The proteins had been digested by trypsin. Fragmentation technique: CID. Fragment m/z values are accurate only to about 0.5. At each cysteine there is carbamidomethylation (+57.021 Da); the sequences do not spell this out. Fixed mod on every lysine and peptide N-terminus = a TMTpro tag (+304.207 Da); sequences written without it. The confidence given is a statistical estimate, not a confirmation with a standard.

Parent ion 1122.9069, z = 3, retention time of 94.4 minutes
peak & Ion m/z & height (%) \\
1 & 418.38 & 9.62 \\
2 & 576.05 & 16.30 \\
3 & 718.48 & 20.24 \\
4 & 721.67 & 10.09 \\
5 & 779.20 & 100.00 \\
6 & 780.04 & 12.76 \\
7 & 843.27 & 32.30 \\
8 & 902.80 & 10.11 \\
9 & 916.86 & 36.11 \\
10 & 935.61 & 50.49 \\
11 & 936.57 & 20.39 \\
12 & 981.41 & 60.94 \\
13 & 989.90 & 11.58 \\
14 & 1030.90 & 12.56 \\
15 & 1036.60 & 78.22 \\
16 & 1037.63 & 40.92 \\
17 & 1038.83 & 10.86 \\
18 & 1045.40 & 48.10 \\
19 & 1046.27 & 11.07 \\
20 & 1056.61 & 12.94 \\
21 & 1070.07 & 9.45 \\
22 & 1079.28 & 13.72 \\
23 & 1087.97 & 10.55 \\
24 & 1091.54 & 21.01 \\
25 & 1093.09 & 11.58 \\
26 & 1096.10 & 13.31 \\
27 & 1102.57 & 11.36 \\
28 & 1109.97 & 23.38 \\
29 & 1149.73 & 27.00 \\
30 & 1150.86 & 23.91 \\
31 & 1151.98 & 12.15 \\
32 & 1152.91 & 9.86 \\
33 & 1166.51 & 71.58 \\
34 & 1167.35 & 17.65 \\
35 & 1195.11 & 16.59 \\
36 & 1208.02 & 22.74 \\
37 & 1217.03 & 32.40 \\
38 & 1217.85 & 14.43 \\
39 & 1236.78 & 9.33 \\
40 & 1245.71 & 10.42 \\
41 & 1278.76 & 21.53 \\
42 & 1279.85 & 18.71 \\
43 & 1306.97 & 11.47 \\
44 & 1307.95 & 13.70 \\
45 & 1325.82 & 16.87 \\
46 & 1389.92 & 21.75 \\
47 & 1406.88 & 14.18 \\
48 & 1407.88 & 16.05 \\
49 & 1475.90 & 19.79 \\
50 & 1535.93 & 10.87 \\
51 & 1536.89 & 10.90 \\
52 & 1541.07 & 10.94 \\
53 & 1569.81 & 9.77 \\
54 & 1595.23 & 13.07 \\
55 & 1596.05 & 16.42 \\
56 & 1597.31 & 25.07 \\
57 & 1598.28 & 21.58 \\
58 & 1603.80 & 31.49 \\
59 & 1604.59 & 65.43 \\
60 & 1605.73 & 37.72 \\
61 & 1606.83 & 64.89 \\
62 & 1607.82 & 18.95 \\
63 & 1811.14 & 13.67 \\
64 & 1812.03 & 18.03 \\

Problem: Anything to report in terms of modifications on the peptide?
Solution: None.

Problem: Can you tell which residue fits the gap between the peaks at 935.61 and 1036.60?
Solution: Taking the difference yields 100.99, in agreement with threonine (T), residue mass 101.05.

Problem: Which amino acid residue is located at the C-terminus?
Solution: R, arginine.

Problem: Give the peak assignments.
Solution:
418.38  b1
576.05  b5++
718.48  y8
721.67  b8++
779.20  b9++
843.27  b10++
916.86  b11++
935.61  y10
936.57  y10 isotope
981.41  b12++
1036.60  y11
1037.63  y11 isotope
1045.40  b13++
1109.97  b14++
1149.73  y12
1166.51  b15++
1217.03  b16++
1278.76  y13
1279.85  y13 isotope
1406.88  y14
1535.93  y15
1536.89  y15 isotope

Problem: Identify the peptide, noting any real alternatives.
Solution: LNKGEGFSDQFEQEITGCGASSGALR
Match confidence: 0.99

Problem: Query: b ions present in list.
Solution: b1, b5, b8, b9, b10, b11, b12, b13, b14, b15 and b16.

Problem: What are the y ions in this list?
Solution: y8, y10, y11, y12, y13, y14 and y15.

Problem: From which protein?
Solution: DENN domain-containing protein 1C (DENND1C, Q8IV53), residues 395 to 420.